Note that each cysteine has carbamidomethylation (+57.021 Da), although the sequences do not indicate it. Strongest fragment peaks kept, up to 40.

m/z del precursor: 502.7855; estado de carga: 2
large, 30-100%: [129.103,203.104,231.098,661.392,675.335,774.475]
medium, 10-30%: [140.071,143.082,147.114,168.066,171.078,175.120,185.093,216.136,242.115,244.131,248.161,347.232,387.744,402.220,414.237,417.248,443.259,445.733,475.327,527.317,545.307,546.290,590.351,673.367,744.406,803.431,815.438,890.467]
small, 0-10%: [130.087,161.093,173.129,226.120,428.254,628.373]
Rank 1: TELADKVTK
Confidence in the match: secure
Modified residues: none; Calculated mass: 1003.5550 Da; Error: +1.5 ppm; Share of listed intensity explained: 57%; Cleavages seen: 7 of 8; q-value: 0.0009; Order not shown by the fragments: T1-E2
Assigned peaks: 129.103 y1-H2O | 130.087 y1-NH3 | 147.114 y1 | 203.104 a2 | 216.136 internal DK-CO | 231.098 b2 | 244.131 internal DK | 248.161 y2 | 347.232 y3 | 387.744 y7^2 | 414.237 internal ADKV | 428.254 internal LADK | 443.259 y8-H2O^2 | 475.327 y4 | 590.351 y5 | 661.392 y6 | 774.475 y7

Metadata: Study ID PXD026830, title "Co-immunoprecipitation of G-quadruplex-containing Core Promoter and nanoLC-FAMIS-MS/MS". The sample analysed here came from Homo sapiens. Experimental condition: strain: HEK293T; material: nuclear extract; extract: pull-down with biotinylated G4-containing core promoter DNA; treatment: vehicle (DMSO). Digestion enzyme: trypsin. The mass spectrometer used was Orbitrap Exploris 480, with HCD as the fragmentation method.